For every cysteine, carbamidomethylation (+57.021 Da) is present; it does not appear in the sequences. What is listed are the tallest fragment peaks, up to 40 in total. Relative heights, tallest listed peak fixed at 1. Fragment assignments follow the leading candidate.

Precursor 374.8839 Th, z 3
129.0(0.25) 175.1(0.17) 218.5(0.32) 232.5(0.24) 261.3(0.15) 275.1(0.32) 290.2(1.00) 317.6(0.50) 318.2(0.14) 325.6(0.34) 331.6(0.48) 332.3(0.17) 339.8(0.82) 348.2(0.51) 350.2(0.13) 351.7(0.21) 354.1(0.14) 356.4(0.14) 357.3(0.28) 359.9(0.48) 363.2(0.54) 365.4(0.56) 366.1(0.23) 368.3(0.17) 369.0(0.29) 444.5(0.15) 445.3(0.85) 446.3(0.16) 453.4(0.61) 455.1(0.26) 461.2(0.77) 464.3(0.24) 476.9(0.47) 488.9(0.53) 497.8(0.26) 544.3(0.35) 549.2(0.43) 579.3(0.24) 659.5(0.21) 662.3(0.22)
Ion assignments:
445.3 → y4
544.3 → y5 +V
659.5 → y6 +D
476.9 → y8²⁺ +RH
464.3 → b4
579.3 → b5 +D
290.2 → b5²⁺
339.8 → b6²⁺ +V
453.4 → b8²⁺ +LN
488.9 → b9²⁺ +A
444.5 → b8-H2O²⁺
369.0 → prec-H2O³⁺
Peptide candidates:
#1 GIRHDVLNAK: 99%
Mods: none; Elemental formula: C48H83N17O14; Precursor mass error: -0.6 ppm; Matched intensity: 40%; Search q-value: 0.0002; From protein: Protein translocase subunit SecA 1 (secA1, A6QF62); Position in protein: 459-468; Measured neutral mass: 1121.630 Da

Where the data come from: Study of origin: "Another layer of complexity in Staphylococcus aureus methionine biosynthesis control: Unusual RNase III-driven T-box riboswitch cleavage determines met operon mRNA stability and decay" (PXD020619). This sample is of Staphylococcus aureus subsp. aureus str. Newman origin. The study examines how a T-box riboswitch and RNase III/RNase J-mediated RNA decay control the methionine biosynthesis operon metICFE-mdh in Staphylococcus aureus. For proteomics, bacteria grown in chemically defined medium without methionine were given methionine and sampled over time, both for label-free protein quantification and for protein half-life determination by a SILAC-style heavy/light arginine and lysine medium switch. Protease: trypsin. Fragment ions were generated by CID. Expect fragment mass errors of up to 0.5 m/z.